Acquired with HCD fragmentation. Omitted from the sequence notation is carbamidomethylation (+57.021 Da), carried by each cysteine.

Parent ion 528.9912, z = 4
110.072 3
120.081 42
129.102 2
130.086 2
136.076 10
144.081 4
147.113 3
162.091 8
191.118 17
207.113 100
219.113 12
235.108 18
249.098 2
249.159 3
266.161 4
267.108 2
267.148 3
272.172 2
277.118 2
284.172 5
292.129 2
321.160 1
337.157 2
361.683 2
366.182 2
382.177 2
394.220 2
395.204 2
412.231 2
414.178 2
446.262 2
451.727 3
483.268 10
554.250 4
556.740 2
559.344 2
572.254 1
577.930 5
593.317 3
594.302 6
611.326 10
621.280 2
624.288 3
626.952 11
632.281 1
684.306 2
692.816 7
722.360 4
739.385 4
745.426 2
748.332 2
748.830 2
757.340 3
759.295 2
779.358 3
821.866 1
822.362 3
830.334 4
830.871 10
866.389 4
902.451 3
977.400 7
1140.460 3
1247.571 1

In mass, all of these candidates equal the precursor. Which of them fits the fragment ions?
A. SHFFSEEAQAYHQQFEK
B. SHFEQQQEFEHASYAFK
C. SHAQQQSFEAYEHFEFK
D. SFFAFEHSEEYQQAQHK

Best fit: D

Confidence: almost certain, 99%
Assigned peaks: 110.07: imm(H), 120.08: imm(F), 129.10: y1-H2O, 130.09: y1-NH3, 136.08: imm(Y), 147.11: y1, 191.12: int(FA-CO), 207.11: a2, 219.11: int(FA), 235.11: b2, 249.10: int(EH-H2O), 266.16: y2-H2O, 267.11: int(EH), 267.15: y2-NH3, 277.12: int(FE), 284.17: y2, 292.13: int(YQ), 361.68: y6-NH3^2+, 366.18: int(FFA), 382.18: b3, 394.22: y3-H2O, 395.20: y3-NH3, 412.23: y3, 414.18: int(FEH), 451.73: y7^2+, 483.27: y4, 554.25: y13^3+, 572.25: y9-NH3^2+, 577.93: y14^3+, 594.30: y5-NH3, 611.33: y5, 624.29: y10^2+, 626.95: y15^3+, 684.31: y11-NH3^2+, 692.82: y11^2+, 722.36: y6-NH3, 739.39: y6, 748.33: y12-H2O^2+, 748.83: y12-NH3^2+, 757.34: y12^2+, 821.87: y13-H2O^2+, 822.36: y13-NH3^2+, 830.87: y13^2+, 866.39: b7, 902.45: y7, 1247.57: y10